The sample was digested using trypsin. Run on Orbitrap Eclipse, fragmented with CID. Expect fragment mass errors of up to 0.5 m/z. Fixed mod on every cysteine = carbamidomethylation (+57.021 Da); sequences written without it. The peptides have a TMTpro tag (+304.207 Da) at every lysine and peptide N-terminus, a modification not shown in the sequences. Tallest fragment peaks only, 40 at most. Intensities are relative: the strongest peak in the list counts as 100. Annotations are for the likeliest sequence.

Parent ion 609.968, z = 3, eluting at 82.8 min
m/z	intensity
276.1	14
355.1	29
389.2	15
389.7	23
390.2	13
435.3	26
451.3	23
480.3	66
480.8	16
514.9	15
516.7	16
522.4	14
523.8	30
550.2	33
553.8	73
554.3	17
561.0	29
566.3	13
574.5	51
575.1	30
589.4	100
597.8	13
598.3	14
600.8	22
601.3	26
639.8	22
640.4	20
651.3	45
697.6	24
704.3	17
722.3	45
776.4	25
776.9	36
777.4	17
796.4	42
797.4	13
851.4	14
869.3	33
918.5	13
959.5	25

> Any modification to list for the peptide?
No, none.

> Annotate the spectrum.
550.2: y4
651.3: y5
722.3: y6
869.3: y7
516.7: y8++
796.4: b5
959.5: b6
480.3: b6++
553.8: b7++
589.4: b8++
639.8: b9++
697.6: b10++
704.3: y6-H2O
851.4: y7-H2O
435.3: y3 or y7++
797.4: b5 13C

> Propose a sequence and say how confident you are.
- GYISAYFATDMER | almost certain, 99%